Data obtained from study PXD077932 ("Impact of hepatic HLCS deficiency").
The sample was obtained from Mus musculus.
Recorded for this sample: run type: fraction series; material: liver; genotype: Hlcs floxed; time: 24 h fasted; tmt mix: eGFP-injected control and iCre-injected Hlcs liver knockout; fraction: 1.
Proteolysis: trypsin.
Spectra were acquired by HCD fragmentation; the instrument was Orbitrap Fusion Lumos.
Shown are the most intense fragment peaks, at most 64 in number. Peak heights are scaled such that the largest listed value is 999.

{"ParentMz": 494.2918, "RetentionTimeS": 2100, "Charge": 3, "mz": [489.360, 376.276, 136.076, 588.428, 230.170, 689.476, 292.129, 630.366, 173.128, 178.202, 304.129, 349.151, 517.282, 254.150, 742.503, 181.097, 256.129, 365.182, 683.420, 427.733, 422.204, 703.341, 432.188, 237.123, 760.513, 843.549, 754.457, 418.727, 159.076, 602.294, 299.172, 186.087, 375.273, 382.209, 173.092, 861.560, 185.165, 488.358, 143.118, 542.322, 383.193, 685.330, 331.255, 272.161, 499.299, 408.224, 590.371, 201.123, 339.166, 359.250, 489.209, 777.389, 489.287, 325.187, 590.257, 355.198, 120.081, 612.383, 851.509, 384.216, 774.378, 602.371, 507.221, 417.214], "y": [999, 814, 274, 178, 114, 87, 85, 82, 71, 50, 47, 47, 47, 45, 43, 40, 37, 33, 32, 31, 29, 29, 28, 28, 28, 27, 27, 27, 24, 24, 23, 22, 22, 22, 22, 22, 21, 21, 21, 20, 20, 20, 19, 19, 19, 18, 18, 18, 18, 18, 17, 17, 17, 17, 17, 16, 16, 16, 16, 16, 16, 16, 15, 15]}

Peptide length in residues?
Residue count: 12.

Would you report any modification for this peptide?
Yes, it is modified: a TMT 6/10/11-plex tag on K12.

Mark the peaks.
136.076	imm. Y
159.076	b2
173.092	internal TA
173.128	internal TV-CO
186.087	internal QG
201.123	internal TV
230.170	cleaved tag
254.150	internal GLT-H2O
272.161	internal GLT
292.129	internal YQ
299.172	internal QGL
304.129	b3-H2O
349.151	internal YQG
359.250	y1-NH3
376.276	y1
432.188	b4-H2O
489.209	b5-H2O
489.360	y2
507.221	b5
588.428	y3
602.294	b6-H2O
689.476	y4
703.341	b7-H2O
742.503	y5-H2O
760.513	y5
774.378	b8-H2O
843.549	y6-H2O
861.560	y6

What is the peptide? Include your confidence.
{"GTYQGLTATVLK(tmt)": 0.99}